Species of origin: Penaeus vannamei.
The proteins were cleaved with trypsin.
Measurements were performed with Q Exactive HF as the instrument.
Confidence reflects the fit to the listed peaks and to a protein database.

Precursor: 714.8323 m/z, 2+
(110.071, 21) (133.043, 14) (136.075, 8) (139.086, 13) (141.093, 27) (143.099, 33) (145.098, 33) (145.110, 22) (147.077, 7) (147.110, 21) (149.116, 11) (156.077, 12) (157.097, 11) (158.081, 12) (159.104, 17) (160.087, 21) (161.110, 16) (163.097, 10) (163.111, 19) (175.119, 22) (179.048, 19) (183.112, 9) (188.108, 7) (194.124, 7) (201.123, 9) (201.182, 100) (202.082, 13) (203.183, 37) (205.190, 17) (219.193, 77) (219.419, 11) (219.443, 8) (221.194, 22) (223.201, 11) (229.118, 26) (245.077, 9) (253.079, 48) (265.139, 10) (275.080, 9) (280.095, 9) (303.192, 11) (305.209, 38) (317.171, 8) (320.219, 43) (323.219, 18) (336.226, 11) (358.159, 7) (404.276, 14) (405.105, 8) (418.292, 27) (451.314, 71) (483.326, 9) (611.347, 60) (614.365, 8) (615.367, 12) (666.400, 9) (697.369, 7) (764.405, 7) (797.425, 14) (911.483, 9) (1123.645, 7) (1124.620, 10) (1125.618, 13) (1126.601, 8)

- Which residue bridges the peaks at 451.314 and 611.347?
  Peak-to-peak difference 160.033; matches cysteine (C) with carbamidomethylation, residue mass 160.031.

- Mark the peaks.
  451.314 y1
611.347 y2
229.118 b2
797.425 y3
133.043 immonium C(cam)
201.123 a2
358.159 b3

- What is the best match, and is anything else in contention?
  IDEC[+57.0215]NWC[+57.0215]K[+304.2054] [99%]

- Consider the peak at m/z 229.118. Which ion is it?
  That peak, m/z 229.118, is b2: the first 2 residues (ID), charge 1+.

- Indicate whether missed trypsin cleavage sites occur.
  No site was missed.